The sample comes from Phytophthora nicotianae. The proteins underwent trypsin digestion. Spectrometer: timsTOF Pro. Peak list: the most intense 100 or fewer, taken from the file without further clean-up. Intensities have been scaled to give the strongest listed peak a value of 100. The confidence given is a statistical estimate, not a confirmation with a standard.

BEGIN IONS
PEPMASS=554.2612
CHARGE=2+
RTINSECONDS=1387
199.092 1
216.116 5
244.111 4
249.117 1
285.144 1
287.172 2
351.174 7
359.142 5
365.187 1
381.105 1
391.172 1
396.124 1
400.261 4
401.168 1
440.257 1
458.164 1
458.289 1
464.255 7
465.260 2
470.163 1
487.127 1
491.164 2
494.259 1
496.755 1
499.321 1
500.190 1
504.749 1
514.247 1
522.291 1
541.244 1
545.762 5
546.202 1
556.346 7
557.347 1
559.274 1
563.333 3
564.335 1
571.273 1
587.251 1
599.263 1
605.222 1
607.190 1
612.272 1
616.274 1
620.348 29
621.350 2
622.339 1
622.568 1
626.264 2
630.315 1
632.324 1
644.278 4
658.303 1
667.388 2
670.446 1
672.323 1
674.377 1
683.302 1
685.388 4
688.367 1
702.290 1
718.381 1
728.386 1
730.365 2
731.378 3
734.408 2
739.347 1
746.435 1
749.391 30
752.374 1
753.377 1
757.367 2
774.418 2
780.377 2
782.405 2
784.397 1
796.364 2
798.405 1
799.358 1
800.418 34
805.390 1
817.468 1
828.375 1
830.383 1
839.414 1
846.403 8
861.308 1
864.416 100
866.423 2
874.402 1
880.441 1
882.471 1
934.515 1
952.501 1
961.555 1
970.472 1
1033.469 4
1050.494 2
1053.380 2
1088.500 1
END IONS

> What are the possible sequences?
* GWDEGVLGM[Oxidation]K: 0.99

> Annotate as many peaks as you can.
a(2) at 216.116, b(2) at 244.111, y(3)-CH4SO at 287.172, y(3) at 351.174, b(3) at 359.142, y(4)-CH4SO at 400.261, int(DEGV) at 401.168, y(4) at 464.255, y(4) 13C at 465.260, b(4)-H2O at 470.163, precursor-NH3^2 at 545.762, y(5) at 563.333, y(5) 13C at 564.335, a(6) at 616.274, y(6) at 620.348, y(6) 13C at 621.350, b(6)-H2O at 626.264, b(6) at 644.278, y(7)-H2O at 731.378, b(7)-H2O at 739.347, y(7) at 749.391, b(7) at 757.367, b(8)-H2O at 796.364, y(8)-CH4SO at 800.418, y(8)-H2O at 846.403, y(8) at 864.416, y(9)-NH3 at 1033.469, y(9) at 1050.494

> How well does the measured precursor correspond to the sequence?
The m/z calculates to 554.2606, so the error is +1.1 ppm.

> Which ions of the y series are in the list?
y3, y4, y5, y6, y7, y8 and y9.

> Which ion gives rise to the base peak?
What appears at m/z 864.416 is y(8), namely the last 8 residues (DEGVLGMK), charge 1+.

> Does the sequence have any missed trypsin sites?
Count: 0.